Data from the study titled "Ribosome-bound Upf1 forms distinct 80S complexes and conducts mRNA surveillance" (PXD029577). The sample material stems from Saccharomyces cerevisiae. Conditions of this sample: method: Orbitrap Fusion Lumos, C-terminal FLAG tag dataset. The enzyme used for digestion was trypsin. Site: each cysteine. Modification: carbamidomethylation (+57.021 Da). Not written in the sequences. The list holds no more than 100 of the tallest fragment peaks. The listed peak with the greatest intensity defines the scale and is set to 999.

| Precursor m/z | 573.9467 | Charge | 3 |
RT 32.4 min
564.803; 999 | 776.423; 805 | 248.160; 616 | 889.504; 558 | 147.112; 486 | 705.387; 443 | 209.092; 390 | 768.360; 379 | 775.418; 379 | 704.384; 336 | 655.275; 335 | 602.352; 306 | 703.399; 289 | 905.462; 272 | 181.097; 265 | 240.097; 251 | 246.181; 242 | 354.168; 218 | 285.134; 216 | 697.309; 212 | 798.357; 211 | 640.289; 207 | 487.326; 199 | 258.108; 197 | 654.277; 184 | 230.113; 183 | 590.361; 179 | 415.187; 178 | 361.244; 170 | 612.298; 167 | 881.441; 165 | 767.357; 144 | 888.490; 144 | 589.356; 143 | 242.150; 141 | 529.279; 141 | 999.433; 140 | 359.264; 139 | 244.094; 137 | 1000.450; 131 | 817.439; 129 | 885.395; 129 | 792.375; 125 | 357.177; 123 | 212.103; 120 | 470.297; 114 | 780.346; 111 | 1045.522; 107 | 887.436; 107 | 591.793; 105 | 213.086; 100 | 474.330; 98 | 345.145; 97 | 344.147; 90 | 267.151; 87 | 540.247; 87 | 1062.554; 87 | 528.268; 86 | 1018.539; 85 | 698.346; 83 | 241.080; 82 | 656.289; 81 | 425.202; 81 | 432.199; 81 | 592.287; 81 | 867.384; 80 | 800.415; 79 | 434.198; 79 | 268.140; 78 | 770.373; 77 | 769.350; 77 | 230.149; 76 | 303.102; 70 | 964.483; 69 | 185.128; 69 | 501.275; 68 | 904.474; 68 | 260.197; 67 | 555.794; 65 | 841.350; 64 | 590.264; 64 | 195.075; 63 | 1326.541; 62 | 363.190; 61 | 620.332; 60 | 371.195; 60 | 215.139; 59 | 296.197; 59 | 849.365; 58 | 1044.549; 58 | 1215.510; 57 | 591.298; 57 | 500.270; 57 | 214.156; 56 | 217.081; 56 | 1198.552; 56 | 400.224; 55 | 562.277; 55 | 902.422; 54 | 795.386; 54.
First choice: EPFFHGTSNTDQLVK (99%)
Mods: none
Formula: C77H114N20O25
Theoretical neutral mass: 1718.8264 Da
Share of listed intensity explained: 26%
Cleavages seen: 9 of 14
Protein match: Casein kinase II subunit alpha (CKA1, P15790)
Protein's organism: Saccharomyces cerevisiae
Observed mass: 1718.818 Da
Matched peaks:
- y1, 147.112
- b2-H2O, 209.092
- y2, 246.181
- internal DQL, 357.177
- y3, 359.264
- y7-H2O 2+, 400.224
- y4-NH3, 470.297
- y4, 487.326
- y11-H2O 2+, 591.298
- y11-NH3 2+, 591.793
- y5, 602.352
- b5-H2O, 640.289
- b6-H2O, 697.309
- y6, 703.399
- b7-H2O, 798.357
- y7-NH3, 800.415
- y7, 817.439
- b8-H2O, 885.395
- y8-NH3, 887.436
- y8, 904.474
- b9-H2O, 999.433
- y10-H2O, 1044.549
- y10-NH3, 1045.522
- y10, 1062.554
- b11-H2O, 1215.510
Probable second peptide in the scan: QELADDLITK/2 at m/z 573.30, with y2 248.160, b2 258.108, y3 361.244, b3 371.195, y4 474.330, y5 589.356, y6 704.384, y7 775.418